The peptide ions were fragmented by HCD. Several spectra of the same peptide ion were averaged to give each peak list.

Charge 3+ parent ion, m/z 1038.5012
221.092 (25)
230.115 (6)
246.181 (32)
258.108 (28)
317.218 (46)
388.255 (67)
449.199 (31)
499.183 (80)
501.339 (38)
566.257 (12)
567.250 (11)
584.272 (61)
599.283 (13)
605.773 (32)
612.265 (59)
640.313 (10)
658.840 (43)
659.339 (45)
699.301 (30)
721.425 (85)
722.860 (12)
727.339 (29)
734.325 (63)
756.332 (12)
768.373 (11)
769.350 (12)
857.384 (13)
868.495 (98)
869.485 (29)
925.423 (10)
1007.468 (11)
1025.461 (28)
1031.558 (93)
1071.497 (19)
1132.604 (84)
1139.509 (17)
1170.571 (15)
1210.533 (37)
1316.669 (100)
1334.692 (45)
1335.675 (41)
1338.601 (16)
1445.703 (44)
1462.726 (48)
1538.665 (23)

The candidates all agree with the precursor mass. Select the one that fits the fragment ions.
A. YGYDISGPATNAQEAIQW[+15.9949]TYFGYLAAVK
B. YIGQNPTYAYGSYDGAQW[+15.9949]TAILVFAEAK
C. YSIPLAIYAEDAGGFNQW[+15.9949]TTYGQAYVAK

The peptide is YGYDISGPATNAQEAIQW[+15.9949]TYFGYLAAVK (A). Matched b and y ions by option: 20 for A, 1 for B and 1 for C.

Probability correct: 99%
Fragment ions: 221.09 b2, 230.12 internal QE-28, 246.18 y2, 258.11 internal QE, 317.22 y3, 388.26 y4, 449.20 internal GYDI, 499.18 b4, 501.34 y5, 584.27 a5, 612.27 b5, 658.84 y11-18(2+), 659.34 y11-17(2+), 699.30 b6, 721.43 y7, 722.86 y12-18(2+), 756.33 b7, 868.50 y8, 869.49 y8 iso1, 1025.46 b10, 1031.56 y9, 1132.60 y10, 1139.51 b11, 1170.57 y21-18(2+), 1210.53 b12, 1316.67 y11-18, 1334.69 y11, 1335.68 y11 iso1, 1338.60 b13, 1445.70 y12-17, 1462.73 y12, 1538.67 b15